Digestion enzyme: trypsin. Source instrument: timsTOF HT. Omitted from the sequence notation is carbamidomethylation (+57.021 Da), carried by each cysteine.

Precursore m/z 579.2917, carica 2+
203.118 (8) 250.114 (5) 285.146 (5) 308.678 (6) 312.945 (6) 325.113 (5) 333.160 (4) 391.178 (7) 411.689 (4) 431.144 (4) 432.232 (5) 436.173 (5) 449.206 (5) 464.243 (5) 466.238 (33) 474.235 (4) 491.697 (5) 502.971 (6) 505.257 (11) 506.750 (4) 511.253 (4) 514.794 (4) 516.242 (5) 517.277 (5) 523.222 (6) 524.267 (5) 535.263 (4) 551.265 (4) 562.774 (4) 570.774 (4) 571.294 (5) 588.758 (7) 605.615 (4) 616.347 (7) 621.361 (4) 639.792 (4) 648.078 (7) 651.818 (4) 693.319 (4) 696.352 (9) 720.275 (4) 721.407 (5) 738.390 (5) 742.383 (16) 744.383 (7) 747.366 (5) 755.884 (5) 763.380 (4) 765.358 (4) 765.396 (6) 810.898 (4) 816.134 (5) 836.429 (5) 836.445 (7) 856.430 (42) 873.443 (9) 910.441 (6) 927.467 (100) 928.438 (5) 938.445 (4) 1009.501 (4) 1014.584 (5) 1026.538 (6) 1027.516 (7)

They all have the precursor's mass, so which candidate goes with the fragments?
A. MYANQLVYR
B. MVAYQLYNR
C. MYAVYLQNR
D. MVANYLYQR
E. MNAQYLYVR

Answer: D

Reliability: almost certain
Interpreted peaks: y7 = 927.47, y6 = 856.43, y3 = 466.24, y5 = 742.38, y8-NH3(2+) = 505.26, a2 = 203.12, y7-NH3 = 910.44, y8 = 1026.54, y7(2+) = 464.24, y3-NH3 = 449.21, precursor-NH3(2+) = 570.77, y8-NH3 = 1009.50